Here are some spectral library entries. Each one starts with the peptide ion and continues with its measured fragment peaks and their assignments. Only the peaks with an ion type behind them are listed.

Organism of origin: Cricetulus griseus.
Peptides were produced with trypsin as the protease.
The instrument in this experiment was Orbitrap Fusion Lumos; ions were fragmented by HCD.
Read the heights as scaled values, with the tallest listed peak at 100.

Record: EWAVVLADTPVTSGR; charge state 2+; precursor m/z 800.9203
143.118:6 internal-AV-CO|158.092:4 y_1-NH3|159.092:8 imm W|
169.133:4 internal-PV-CO|171.113:6 internal-AV|175.119:10 y_1|
197.128:4 internal-PV|199.144:4 internal-VV|213.159:3 internal-VL|
232.140:5 y_2|258.124:12 internal-WA|270.181:7 internal-AVV|
280.165:5 internal-TPV-H2O|288.134:29 a_2|298.118:45 b_2-H2O|
298.176:8 internal-TPV|316.129:34 b_2|319.172:8 y_3|
357.192:6 internal-WAV|369.156:48 b_3-H2O|387.166:43 b_3|
399.223:5 internal-VLAD|403.193:7 y_4-NH3|420.220:3 y_4|
458.239:5 a_4|468.223:13 b_4-H2O|486.235:13 b_4|
599.314:12 y_6-NH3|616.341:27 y_6|699.377:7 y_7-H2O|
717.388:100 y_7|814.404:5 y_8-H2O|832.415:29 y_8|
885.442:4 y_9-H2O|903.452:52 y_9|998.525:7 y_10-H2O|
1016.536:75 y_10|1097.596:6 y_11-H2O|1115.605:61 y_11|
1214.673:18 y_12|1285.711:17 y_13
How sure: 99%

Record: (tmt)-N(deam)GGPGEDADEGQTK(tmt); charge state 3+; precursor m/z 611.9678
155.082:4 internal-GP|159.076:9 internal-GE-CO|169.061:7 internal-GE-H2O|
186.087:7 internal-GQ|187.071:16 internal-GE|217.082:9 internal-ED-CO|
227.066:5 internal-ED-H2O|230.170:40 tag ion|245.077:19 internal-ED|
284.124:6 internal-PGE|294.189:10 y_3-H2O²⁺|302.098:11 internal-GED|
345.198:20 b_1|376.276:61 y_1|399.151:11 internal-PGED|
402.218:16 b_2|431.245:6 a_3|459.240:100 b_3|
459.311:5 y_2-H2O|477.324:80 y_2|556.294:5 b_4|
588.355:11 y_3-NH3|605.383:15 y_3|644.393:8 y_4-H2O|
645.376:10 y_4-NH3|662.404:37 y_4|714.363:13 a_6|
742.357:37 b_6|773.437:7 y_5-H2O|791.446:8 y_5|
839.374:9 b_7-H2O|857.384:62 b_7|906.472:7 y_6|
928.421:12 b_8|1043.450:30 b_9
How sure: 99%